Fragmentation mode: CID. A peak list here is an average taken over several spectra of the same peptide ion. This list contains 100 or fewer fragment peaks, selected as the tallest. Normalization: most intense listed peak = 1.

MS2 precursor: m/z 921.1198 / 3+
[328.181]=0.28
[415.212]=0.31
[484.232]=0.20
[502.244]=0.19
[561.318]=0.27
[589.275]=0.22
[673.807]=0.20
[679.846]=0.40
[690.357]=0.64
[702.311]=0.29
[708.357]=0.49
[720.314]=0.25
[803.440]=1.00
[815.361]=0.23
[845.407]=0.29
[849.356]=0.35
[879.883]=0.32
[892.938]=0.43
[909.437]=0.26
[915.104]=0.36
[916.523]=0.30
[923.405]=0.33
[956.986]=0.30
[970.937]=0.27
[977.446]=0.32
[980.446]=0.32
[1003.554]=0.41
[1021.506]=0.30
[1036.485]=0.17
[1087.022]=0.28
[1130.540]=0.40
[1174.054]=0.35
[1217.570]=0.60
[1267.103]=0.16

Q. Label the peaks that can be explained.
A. 803.440 is y7 | 690.357 is y6 | 1217.570 is y23(2+) | 708.357 is y13(2+) | 892.938 is y17(2+) | 1003.554 is y9 | 1130.540 is y21(2+) | 679.846 is y12(2+) | 915.104 is prec-H2O(3+) | 849.356 is b8 | 1174.054 is y22(2+) | 923.405 is b18(2+) | 879.883 is b17(2+) | 977.446 is b9 | 415.212 is b4 | 956.986 is y18(2+) | 1021.506 is y19(2+) | 916.523 is y8 | 702.311 is b14(2+) | 328.181 is b3 | 1087.022 is y20(2+) | 561.318 is y5 | 970.937 is b19-H2O(2+) | 720.314 is b7 | 815.361 is b16(2+) | 589.275 is b6 | 673.807 is b13(2+) | 484.232 is b5-H2O | 502.244 is b5 | 1036.485 is b20(2+) | 1267.103 is y24(2+)

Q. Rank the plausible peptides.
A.
1. LDVSSSMEKPSGQGPEESILESDVIK	almost certain